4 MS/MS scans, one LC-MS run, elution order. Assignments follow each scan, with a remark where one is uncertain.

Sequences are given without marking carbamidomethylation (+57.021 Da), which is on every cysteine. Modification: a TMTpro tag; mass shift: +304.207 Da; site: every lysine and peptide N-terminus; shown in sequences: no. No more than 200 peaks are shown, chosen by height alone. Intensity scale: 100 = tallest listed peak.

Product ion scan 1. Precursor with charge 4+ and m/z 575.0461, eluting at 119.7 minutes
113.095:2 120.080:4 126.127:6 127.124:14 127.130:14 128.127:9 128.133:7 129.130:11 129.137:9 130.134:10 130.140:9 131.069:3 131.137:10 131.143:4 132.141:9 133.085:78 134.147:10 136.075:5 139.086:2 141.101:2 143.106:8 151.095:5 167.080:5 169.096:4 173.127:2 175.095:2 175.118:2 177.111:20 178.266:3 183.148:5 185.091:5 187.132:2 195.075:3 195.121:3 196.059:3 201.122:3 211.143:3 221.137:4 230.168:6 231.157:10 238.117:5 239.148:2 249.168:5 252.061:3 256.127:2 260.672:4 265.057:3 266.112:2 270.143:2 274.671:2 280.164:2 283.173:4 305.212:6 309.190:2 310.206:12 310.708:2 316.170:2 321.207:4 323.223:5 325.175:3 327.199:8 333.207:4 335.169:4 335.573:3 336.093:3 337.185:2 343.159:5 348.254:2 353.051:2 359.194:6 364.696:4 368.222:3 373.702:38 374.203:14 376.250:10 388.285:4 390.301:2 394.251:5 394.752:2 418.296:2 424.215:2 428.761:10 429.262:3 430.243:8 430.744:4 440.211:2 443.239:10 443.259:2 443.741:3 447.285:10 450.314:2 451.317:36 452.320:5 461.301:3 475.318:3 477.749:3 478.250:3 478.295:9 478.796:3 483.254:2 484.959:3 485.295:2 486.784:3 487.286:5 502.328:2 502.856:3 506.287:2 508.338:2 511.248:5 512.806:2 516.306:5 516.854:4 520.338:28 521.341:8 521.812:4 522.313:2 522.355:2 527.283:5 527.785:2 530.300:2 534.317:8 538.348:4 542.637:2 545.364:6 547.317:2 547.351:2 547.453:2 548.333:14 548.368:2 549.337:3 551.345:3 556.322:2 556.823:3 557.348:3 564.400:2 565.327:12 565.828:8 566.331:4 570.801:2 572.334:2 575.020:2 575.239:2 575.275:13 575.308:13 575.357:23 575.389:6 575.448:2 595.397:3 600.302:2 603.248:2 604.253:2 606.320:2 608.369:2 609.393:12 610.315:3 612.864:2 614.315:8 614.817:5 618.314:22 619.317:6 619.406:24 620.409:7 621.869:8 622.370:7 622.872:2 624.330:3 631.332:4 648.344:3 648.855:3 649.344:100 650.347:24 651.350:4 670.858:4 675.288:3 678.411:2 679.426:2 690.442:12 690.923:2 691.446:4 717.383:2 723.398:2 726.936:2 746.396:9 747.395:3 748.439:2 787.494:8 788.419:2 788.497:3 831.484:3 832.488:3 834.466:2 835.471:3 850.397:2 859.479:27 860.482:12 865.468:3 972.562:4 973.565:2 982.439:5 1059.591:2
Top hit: AASDPLLSSVS(+79.97)PAVS(+79.97)K, probability 98%
Fragment matches: 649.344 is b4 | 451.317 is y1 | 520.338 is y2-H3PO4 | 859.479 is b6 | 619.406 is y3-H3PO4 | 650.347 is b4 13C | 618.314 is y2 | 127.130 is reporter ion | 127.124 is reporter ion | 690.442 is y4-H3PO4 | 310.206 is y3-H3PO4++ | 860.482 is b6 13C | 129.130 is reporter ion | 134.147 is reporter ion | 376.250 is b1 | 447.285 is b2 | 130.134 is reporter ion | 131.137 is reporter ion | 443.239 is y5++ | 129.137 is reporter ion | 128.127 is reporter ion | 746.396 is b5 | 130.140 is reporter ion | 132.141 is reporter ion | 614.315 is y9-H3PO4++ | 787.494 is y5-H3PO4 | 534.317 is b3 | 521.341 is y2-H3PO4 13C | 128.133 is reporter ion | 620.409 is y3-H3PO4 13C | 359.194 is y3++ | 305.212 is whole tag | 126.127 is reporter ion | 619.317 is y2 13C | 452.320 is y1 13C | 527.283 is y7-H3PO4++ | 183.148 is int. PL-CO | 516.306 is b3-H2O | 614.817 is y9-H3PO4++ 13C | 394.251 is y5-H3PO4++ | 651.350 is b4 13C2 | 670.858 is y10-H3PO4++ | 631.332 is b4-H2O | 260.672 is y2-H3PO4++ | 131.143 is reporter ion | 972.562 is b7 | 691.446 is y4-H3PO4 13C | 169.096 is int. PA | 201.122 is int. LS | 211.143 is int. PL | 477.749 is y6-H3PO4++ | 265.057 is int. S(+79.97)P | 831.484 is a6 | 443.741 is y5++ 13C | 788.497 is y5-H3PO4 13C | 747.395 is b5 13C | 832.488 is a6 13C | 478.250 is y6-H3PO4++ 13C | 336.093 is int. S(+79.97)PA | 310.708 is y3-H3PO4++ 13C | 973.565 is b7 13C | 394.752 is y5-H3PO4++ 13C | 570.801 is y8-H3PO4++ | 788.419 is y4 | 600.302 is y2-H2O | 141.101 is int. PA-CO | 717.383 is y3 | 348.254 is a1 | 173.127 is int. LS-CO | 527.785 is y7-H3PO4++ 13C | 1059.591 is b8

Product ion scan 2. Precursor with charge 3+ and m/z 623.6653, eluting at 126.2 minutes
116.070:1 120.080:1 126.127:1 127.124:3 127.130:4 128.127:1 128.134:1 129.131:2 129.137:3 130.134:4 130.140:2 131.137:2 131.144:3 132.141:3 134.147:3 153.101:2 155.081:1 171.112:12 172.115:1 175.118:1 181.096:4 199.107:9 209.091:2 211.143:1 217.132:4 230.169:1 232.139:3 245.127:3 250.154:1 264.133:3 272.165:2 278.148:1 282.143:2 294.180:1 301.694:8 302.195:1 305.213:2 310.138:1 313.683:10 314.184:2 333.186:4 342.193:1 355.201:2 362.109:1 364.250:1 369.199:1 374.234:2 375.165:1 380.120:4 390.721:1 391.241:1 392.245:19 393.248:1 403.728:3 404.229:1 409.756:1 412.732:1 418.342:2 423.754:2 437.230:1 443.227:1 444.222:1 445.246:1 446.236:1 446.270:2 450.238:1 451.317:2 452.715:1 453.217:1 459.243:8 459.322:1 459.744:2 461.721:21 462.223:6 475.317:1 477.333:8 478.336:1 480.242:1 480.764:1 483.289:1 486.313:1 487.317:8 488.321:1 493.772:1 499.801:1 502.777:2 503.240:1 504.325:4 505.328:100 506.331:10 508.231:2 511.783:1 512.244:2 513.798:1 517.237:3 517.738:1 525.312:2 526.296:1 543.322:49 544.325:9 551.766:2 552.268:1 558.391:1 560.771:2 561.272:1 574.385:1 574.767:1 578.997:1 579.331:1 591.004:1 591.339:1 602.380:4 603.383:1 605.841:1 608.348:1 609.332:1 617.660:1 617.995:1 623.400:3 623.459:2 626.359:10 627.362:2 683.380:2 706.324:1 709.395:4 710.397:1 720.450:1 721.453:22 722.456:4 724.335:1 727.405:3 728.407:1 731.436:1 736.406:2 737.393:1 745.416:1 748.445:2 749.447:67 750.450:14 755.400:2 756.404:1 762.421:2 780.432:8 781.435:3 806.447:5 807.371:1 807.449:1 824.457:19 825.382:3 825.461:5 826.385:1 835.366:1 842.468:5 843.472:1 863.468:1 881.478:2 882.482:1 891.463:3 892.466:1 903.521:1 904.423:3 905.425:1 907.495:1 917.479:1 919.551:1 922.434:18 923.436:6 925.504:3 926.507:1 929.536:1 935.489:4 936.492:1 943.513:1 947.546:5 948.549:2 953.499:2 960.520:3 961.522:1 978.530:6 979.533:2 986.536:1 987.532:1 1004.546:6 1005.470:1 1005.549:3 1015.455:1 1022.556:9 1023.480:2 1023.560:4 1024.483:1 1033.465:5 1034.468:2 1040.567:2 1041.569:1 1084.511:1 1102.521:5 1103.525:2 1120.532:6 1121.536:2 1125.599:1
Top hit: SIPFPTPTT(+79.97)PLTGR, probability 98%
Fragment matches: 505.328 is b2 | 749.447 is b4 | 543.322 is y5 | 721.453 is a4 | 461.721 is y8++ | 392.245 is b1 | 824.457 is y8-H3PO4 | 922.434 is y8 | 750.450 is b4 13C | 171.112 is int. PT-CO | 506.331 is b2 13C | 313.683 is y6-H3PO4++ | 626.359 is y6-H3PO4 | 1022.556 is y10-H3PO4 | 199.107 is int. PT | 544.325 is y5 13C | 487.317 is b2-H2O | 477.333 is a2 | 462.223 is y8++ 13C | 923.436 is y8 13C | 1120.532 is y10 | 825.461 is y8-H3PO4 13C | 1102.521 is y10-H2O | 947.546 is b6 | 722.456 is a4 13C | 181.096 is int. PT-H2O | 602.380 is b3 | 217.132 is int. PF-CO | 1023.560 is y10-H3PO4 13C | 333.186 is y3 | 380.120 is int. PTT(+79.97) | 127.130 is reporter ion | 130.134 is reporter ion | 727.405 is y7-H3PO4 | 129.137 is reporter ion | 825.382 is y7 | 132.141 is reporter ion | 127.124 is reporter ion | 134.147 is reporter ion | 925.504 is y9-H3PO4 | 904.423 is y8-H2O | 232.139 is y2 | 245.127 is int. PF | 131.144 is reporter ion | 129.131 is reporter ion | 1023.480 is y9 | 551.766 is y10-H2O++ | 560.771 is y10++ | 525.312 is y5-H2O | 1121.536 is y10 13C | 1103.525 is y10-H2O 13C | 627.362 is y6-H3PO4 13C | 131.137 is reporter ion | 512.244 is y9++ | 272.165 is y5++ | 446.270 is y4 | 305.213 is whole tag | 314.184 is y6-H3PO4++ 13C | 948.549 is b6 13C | 130.140 is reporter ion | 452.715 is y8-H2O++ | 393.248 is b1 13C | 175.118 is y1 | 617.995 is precursor-H2O+++ 13C | 919.551 is a6 | 1005.470 is y9-H2O | 552.268 is y10-H2O++ 13C | 362.109 is int. PTT(+79.97)-H2O | 826.385 is y7 13C | 488.321 is b2-H2O 13C | 478.336 is a2 13C | 706.324 is y6-H2O | 929.536 is b6-H2O | 926.507 is y9-H3PO4 13C | 364.250 is a1 | 526.296 is y5-NH3 | 724.335 is y6 | 617.660 is precursor-H2O+++ | 126.127 is reporter ion | 561.272 is y10++ 13C | 728.407 is y7-H3PO4 13C | 211.143 is int. IP | 128.134 is reporter ion | 128.127 is reporter ion | 603.383 is b3 13C | 412.732 is y8-H3PO4++ | 905.425 is y8-H2O 13C | 172.115 is int. PT-CO 13C | 1024.483 is y9 13C | 807.371 is y7-H2O | 503.240 is y9-H2O++ | 591.004 is precursor-H3PO4+++ | 443.227 is int. PFPT | 453.217 is y8-H2O++ 13C | 120.080 is immonium F | 574.385 is a3 | 591.339 is precursor-H3PO4+++ 13C | 511.783 is y10-H3PO4++ | 731.436 is b4-H2O

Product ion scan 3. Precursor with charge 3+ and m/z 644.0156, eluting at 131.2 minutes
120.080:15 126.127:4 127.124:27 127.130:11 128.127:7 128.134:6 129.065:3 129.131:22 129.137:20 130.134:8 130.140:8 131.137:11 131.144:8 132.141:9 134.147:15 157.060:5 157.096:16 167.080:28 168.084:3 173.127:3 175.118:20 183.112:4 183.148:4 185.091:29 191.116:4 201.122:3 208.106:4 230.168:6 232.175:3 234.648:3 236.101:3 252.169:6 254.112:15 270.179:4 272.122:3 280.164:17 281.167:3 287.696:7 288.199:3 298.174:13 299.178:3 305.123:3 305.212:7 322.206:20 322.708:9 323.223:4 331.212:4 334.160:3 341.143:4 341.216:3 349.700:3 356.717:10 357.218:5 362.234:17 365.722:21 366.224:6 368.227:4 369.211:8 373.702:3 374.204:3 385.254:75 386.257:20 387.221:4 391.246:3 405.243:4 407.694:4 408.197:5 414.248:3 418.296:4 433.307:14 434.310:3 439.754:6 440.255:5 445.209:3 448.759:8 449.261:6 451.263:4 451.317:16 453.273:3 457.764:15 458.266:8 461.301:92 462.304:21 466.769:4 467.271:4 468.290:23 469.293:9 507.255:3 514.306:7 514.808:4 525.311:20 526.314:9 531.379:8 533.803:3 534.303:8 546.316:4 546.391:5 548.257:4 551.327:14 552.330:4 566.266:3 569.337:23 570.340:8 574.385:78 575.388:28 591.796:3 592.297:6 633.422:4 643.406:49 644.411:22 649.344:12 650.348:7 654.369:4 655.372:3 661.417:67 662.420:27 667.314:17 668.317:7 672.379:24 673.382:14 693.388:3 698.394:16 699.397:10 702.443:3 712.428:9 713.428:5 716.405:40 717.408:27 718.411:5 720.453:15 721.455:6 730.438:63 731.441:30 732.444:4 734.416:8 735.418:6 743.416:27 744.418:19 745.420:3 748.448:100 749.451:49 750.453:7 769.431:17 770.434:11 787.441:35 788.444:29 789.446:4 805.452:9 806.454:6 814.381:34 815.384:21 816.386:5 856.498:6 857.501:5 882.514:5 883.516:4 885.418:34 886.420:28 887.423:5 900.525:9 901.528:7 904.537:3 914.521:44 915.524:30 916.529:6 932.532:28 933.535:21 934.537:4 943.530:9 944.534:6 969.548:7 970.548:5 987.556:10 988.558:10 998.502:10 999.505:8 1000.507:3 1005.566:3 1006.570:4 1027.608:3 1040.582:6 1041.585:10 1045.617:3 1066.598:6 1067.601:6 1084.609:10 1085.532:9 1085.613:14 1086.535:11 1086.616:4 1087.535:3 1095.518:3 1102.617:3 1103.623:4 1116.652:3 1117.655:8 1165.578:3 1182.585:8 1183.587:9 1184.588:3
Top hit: GVLSSPSLAFTT(+79.97)PIR, probability 98%
Fragment matches: 748.448 is b5 | 461.301 is b2 | 574.385 is b3 | 385.254 is y3 | 661.417 is b4 | 730.438 is b5-H2O | 749.451 is b5 13C | 914.521 is b7-H2O | 716.405 is y6-H3PO4 | 787.441 is y7-H3PO4 | 885.418 is y7 | 814.381 is y6 | 915.524 is b7-H2O 13C | 731.441 is b5-H2O 13C | 788.444 is y7-H3PO4 13C | 185.091 is int. SP | 932.532 is b7 | 575.388 is b3 13C | 167.080 is int. SP-H2O | 886.420 is y7 13C | 127.124 is reporter ion | 717.408 is y6-H3PO4 13C | 662.420 is b4 13C | 468.290 is y4-H3PO4 | 569.337 is y5-H3PO4 | 129.131 is reporter ion | 462.304 is b2 13C | 815.384 is y6 13C | 933.535 is b7 13C | 129.137 is reporter ion | 175.118 is y1 | 386.257 is y3 13C | 280.164 is int. PSL-H2O | 667.314 is y5 | 362.234 is b1 | 157.096 is int. SP-CO | 120.080 is immonium F | 720.453 is a5 | 134.147 is reporter ion | 254.112 is int. SSP-H2O | 433.307 is a2 | 298.174 is int. PSL | 131.137 is reporter ion | 1086.535 is y9 13C | 127.130 is reporter ion | 1084.609 is y10-H3PO4 | 987.556 is y9-H3PO4 | 998.502 is y8 | 988.558 is y9-H3PO4 13C | 469.293 is y4-H3PO4 13C | 1085.532 is y9 | 1183.587 is y10 13C | 132.141 is reporter ion | 900.525 is y8-H3PO4 | 999.505 is y8 13C | 130.134 is reporter ion | 570.340 is y5-H3PO4 13C | 130.140 is reporter ion | 1182.585 is y10 | 369.211 is int. PSLA | 131.144 is reporter ion | 901.528 is y8-H3PO4 13C | 668.317 is y5 13C | 128.127 is reporter ion | 750.453 is b5 13C2 | 305.212 is whole tag | 721.455 is a5 13C | 128.134 is reporter ion | 916.529 is b7-H2O 13C2 | 887.423 is y7 13C2 | 546.391 is a3 | 718.411 is y6-H3PO4 13C2 | 816.386 is y6 13C2 | 789.446 is y7-H3PO4 13C2 | 387.221 is int. VLSS | 368.227 is y3-NH3 | 183.112 is int. LS-H2O | 126.127 is reporter ion | 934.537 is b7 13C2 | 732.444 is b5-H2O 13C2 | 633.422 is a4 | 548.257 is y4-H2O | 407.694 is y6++ | 1045.617 is b8 | 1116.652 is b9 | 566.266 is y4 | 168.084 is int. SP-H2O 13C | 591.796 is y10++ | 904.537 is a7 | 1000.507 is y8 13C2 | 1184.588 is y10 13C2 | 272.122 is int. SSP | 201.122 is int. LS | 281.167 is int. PSL-H2O 13C | 334.160 is y5++ | 1087.535 is y9 13C2 | 234.648 is y4-H3PO4++ | 299.178 is int. PSL 13C | 173.127 is int. LS-CO | 434.310 is a2 13C | 1027.608 is b8-H2O

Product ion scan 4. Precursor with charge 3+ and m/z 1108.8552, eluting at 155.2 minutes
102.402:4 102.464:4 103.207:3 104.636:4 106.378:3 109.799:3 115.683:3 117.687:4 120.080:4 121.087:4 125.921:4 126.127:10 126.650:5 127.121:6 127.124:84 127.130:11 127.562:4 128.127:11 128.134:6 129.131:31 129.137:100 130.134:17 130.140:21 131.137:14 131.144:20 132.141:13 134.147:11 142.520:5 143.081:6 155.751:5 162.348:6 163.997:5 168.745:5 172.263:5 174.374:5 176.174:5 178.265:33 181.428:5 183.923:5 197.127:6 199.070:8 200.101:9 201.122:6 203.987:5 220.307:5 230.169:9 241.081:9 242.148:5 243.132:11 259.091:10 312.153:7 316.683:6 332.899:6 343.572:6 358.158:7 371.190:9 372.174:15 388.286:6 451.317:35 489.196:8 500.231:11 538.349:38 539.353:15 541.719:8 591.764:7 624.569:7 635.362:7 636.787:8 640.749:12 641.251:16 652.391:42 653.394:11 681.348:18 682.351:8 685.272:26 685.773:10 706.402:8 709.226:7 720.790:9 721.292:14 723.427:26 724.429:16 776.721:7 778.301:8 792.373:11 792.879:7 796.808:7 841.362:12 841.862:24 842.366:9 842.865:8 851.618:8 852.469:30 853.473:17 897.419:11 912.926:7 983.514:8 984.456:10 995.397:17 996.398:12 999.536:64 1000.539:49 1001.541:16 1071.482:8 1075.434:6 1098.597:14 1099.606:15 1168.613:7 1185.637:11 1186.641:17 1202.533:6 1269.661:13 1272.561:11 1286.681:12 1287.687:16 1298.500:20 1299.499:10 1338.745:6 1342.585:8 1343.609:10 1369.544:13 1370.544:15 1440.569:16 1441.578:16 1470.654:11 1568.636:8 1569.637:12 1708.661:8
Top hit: GSS(+79.97)YSESSEAAQLEEVTSVFEANSK, probability 45%; GSSYS(+79.97)ESSEAAQLEEVTSVFEANSK, probability 25%; GS(+79.97)SYSESSEAAQLEEVTSVFEANSK, probability 25%
Positional isomers that this scan does not fully resolve.
Fragment matches (top candidate): 129.137 is reporter ion | 127.124 is reporter ion | 999.536 is y6 | 1000.539 is y6 13C | 652.391 is y3 | 538.349 is y2 | 451.317 is y1 | 129.131 is reporter ion | 852.469 is y5 | 723.427 is y4 | 130.140 is reporter ion | 131.144 is reporter ion | 1298.500 is b9 | 681.348 is b4-H3PO4 | 130.134 is reporter ion | 995.397 is b6 | 853.473 is y5 13C | 724.429 is y4 13C | 1287.687 is y9 13C | 1001.541 is y6 13C2 | 1440.569 is b11 | 1441.578 is b11 13C | 539.353 is y2 13C | 1370.544 is b10 13C | 372.174 is int. LEE | 1099.606 is y7 13C | 131.137 is reporter ion | 1098.597 is y7 | 1369.544 is b10 | 1269.661 is y9-NH3 | 132.141 is reporter ion | 1569.637 is b12 13C | 996.398 is b6 13C | 1286.681 is y9 | 243.132 is int. LE | 1185.637 is y8 | 653.394 is y3 13C | 897.419 is b6-H3PO4 | 134.147 is reporter ion | 127.130 is reporter ion | 1470.654 is b12-H3PO4 | 500.231 is int. QLEE | 128.127 is reporter ion | 1299.499 is b9 13C | 984.456 is b7-H3PO4 | 126.127 is reporter ion | 259.091 is int. EE | 241.081 is int. EE-H2O | 371.190 is int. QLE | 200.101 is int. AQ | 682.351 is b4-H3PO4 13C | 1071.482 is b8-H3PO4 | 706.402 is y4-NH3 | 1568.636 is b12 | 358.158 is int. EEV | 635.362 is y3-NH3 | 1168.613 is y8-NH3 | 127.121 is reporter ion | 143.081 is int. AA | 128.134 is reporter ion | 201.122 is int. VT | 242.148 is int. QL | 120.080 is immonium F

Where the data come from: TMT-labelled peptides enriched for phosphopeptides (pS/pT/pY), fractionated, analysed by LC-MS with a 180 min gradient. Experimental condition: fraction: 6. The peptides come from proteins digested with trypsin. Precursor fragmentation: HCD.